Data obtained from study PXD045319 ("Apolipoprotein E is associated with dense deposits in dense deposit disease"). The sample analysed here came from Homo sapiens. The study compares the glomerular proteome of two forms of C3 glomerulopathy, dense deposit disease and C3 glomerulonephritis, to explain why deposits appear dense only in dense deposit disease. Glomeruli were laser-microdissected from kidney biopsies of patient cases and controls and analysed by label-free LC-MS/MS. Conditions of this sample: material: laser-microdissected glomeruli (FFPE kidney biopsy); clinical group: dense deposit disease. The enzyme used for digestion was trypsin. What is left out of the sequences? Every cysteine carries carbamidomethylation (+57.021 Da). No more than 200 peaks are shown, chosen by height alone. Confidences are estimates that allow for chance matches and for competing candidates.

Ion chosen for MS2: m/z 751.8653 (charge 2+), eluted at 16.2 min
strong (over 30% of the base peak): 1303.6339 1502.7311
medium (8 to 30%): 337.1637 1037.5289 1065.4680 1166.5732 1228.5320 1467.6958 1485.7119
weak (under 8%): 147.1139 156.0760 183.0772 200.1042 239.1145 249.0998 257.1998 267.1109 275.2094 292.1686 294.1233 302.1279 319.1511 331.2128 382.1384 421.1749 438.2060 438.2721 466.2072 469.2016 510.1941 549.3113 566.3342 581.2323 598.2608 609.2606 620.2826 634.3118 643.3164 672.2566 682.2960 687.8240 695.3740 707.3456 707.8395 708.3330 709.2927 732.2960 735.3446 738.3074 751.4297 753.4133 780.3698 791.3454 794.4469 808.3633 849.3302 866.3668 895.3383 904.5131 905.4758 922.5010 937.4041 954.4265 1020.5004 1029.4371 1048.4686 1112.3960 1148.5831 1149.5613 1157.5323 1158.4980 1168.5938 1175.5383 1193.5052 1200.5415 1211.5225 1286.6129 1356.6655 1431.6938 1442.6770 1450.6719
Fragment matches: 147.1139 y1, 183.0772 b2-17, 200.1042 b2, 239.1145 internal HE-28, 249.0998 internal HE-18, 257.1998 y2-18, 267.1109 internal HE, 275.2094 y2, 292.1686 internal YK, 319.1511 b3-18, 337.1637 b3, 382.1384 internal HED, 421.1749 internal EQY, 438.2721 y3, 466.2072 b4, 469.2016 b8^2, 510.1941 internal QHED, 549.3113 y4-17, 566.3342 y4, 581.2323 b5, 643.3164 y10-18^2, 695.3740 y5, 707.3456 y11-18^2, 707.8395 y11-17^2, 709.2927 b6, 780.3698 a7, 791.3454 b7-17, 794.4469 y6, 808.3633 b7, 905.4758 y7-17, 922.5010 y7, 937.4041 b8, 1020.5004 y8-17, 1037.5289 y8, 1065.4680 b9, 1149.5613 y9-17, 1166.5732 y9, 1200.5415 a10, 1228.5320 b10, 1286.6129 y10-17, 1303.6339 y10, 1431.6938 y11, 1502.7311 prec
Top candidate: AQHEDQVEQYKK (99%)
Molecular formula: C64H99N19O23; Error: -0.0 ppm; Explained intensity: 84%; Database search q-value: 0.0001; From protein: Prelamin-A/C (LMNA, P02545); Species: Homo sapiens; Neutral mass: 1501.716 Da